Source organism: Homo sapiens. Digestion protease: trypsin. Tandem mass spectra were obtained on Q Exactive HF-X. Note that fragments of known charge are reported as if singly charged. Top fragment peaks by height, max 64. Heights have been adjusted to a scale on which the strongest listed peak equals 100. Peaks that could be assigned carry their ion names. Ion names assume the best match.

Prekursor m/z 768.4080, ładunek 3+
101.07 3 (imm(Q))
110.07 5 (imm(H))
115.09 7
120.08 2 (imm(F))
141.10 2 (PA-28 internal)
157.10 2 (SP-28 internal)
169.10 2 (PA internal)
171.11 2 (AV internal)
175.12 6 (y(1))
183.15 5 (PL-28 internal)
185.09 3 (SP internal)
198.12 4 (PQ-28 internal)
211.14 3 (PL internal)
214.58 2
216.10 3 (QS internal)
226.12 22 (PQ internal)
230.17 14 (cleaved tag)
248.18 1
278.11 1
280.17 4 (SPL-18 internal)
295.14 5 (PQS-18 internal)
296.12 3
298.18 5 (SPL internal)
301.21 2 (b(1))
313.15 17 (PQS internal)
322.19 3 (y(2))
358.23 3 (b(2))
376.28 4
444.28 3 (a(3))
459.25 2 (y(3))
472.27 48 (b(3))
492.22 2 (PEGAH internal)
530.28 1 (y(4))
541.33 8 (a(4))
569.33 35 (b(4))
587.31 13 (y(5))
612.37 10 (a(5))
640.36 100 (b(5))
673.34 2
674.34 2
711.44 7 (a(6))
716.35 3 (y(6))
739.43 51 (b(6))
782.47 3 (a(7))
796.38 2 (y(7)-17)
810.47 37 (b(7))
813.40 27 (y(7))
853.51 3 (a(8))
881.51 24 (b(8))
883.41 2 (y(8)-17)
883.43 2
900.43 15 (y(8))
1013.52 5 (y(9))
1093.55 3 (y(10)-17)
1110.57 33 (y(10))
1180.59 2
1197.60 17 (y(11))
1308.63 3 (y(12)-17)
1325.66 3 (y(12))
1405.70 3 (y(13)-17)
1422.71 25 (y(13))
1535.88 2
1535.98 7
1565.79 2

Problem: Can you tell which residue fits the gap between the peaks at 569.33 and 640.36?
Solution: The gap comes to 71.03. The residue that fits is alanine (A), residue mass 71.04.

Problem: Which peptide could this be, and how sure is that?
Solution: [TMT6plex]-AGNPAVAAPQSPLSPEGAHFR (almost certain)

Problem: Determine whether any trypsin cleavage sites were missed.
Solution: Count: 0.

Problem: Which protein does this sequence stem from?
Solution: Isoform 2 of Retinol-binding protein 1 (RBP1, P09455-2), residues 10 to 30 (shared; other genes: 1).